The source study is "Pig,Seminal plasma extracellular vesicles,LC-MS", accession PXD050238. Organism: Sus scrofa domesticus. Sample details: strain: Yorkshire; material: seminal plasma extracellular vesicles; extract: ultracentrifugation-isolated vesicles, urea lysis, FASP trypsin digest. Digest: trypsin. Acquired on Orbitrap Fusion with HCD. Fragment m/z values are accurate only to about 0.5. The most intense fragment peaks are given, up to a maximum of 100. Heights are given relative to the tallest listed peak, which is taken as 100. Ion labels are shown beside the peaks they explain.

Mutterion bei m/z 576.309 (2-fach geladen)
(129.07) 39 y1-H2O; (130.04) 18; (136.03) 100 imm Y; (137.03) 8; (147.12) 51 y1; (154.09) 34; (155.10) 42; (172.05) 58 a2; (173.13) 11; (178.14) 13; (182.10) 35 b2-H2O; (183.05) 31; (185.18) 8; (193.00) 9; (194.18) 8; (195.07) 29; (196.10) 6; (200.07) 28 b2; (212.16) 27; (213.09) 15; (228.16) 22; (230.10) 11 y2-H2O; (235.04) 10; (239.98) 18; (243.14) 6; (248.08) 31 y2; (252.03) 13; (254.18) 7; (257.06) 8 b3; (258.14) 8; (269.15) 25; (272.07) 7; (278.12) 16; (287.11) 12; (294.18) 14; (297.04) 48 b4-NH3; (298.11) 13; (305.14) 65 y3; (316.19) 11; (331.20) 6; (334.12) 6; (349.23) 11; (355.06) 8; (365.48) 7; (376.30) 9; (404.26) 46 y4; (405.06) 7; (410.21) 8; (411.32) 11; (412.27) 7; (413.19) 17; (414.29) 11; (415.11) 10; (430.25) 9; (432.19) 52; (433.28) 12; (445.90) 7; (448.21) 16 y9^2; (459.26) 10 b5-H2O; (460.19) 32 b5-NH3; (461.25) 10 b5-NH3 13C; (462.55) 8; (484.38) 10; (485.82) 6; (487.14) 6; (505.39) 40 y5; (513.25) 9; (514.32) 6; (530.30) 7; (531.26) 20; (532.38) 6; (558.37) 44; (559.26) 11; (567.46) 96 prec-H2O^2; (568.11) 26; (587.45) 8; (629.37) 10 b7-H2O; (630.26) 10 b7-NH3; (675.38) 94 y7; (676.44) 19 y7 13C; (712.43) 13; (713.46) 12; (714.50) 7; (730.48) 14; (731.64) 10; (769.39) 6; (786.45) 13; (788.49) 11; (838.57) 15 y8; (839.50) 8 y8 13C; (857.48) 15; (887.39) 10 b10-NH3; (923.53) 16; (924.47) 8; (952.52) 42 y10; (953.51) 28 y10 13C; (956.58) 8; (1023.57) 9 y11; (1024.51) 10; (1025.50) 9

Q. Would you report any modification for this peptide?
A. Negative.

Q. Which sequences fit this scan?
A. QAGGYVATVGTK (almost certain)

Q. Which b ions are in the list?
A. b2 and b3.

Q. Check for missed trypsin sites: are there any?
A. There are none.

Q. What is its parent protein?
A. Regucalcin (RGN, Q06AA3), residues 65 to 76.

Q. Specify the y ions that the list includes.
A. y1, y2, y3, y4, y5, y7, y8, y9, y10 and y11.